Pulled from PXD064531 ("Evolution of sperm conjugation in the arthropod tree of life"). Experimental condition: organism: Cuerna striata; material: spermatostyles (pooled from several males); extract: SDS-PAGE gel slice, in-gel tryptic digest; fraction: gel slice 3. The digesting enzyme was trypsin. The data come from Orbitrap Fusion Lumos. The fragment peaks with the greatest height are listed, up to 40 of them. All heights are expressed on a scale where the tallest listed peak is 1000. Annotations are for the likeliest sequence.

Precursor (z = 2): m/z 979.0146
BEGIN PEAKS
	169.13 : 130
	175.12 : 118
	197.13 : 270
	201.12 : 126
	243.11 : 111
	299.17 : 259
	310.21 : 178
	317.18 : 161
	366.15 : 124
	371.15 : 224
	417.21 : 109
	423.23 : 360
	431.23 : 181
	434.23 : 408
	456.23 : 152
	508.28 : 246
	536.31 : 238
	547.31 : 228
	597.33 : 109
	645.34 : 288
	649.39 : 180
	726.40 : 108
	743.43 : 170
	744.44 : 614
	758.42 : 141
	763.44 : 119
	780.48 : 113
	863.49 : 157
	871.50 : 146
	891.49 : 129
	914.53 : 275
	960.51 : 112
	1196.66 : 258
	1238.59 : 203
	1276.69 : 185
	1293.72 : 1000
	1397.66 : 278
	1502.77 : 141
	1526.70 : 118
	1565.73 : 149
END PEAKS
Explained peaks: b3 = 299.17; internal MAY = 366.15; internal PPLD = 423.23; internal PPLDI = 536.31; y5 = 645.34; internal PPLDII = 649.39; y6 = 758.42; y7 = 871.50; y10 = 1196.66; y11-NH3 = 1276.69; y11 = 1293.72
Peptide matches:
- LGQMAYPPLDIINQQQK (prob. 90%)
Mods: none; Molecular formula: C87H141N23O26S; Calculated mass: 1956.0139 Da; Matched intensity: 37%; Cleavages seen: 6 of 16; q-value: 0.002; Peptide ends: one end was not made by the enzyme